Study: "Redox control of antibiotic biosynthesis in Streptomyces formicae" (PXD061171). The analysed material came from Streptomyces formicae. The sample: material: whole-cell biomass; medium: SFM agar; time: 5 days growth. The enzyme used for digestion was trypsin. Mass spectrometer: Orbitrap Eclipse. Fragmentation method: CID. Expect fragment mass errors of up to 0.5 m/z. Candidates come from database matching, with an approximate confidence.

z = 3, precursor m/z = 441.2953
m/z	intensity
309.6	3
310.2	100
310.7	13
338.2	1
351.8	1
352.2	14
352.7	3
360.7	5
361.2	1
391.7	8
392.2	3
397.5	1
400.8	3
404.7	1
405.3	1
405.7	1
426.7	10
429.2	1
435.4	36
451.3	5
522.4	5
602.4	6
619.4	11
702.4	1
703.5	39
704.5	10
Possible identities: {"(tmtpro)-IALTPAK(tmtpro)": 0.98}
Share of listed intensity explained: 78% | Cleavages seen: 4 of 6 | Organism: Streptomyces formicae
Assignments: y1 = 451.3; y2 = 522.4; y3 = 619.4; y3++ = 310.2; y4++ = 360.7; b4 = 703.5; b5++ = 400.8; b5-H2O++ = 391.7; prec-H2O+++ = 435.4; b4 M+1 = 704.5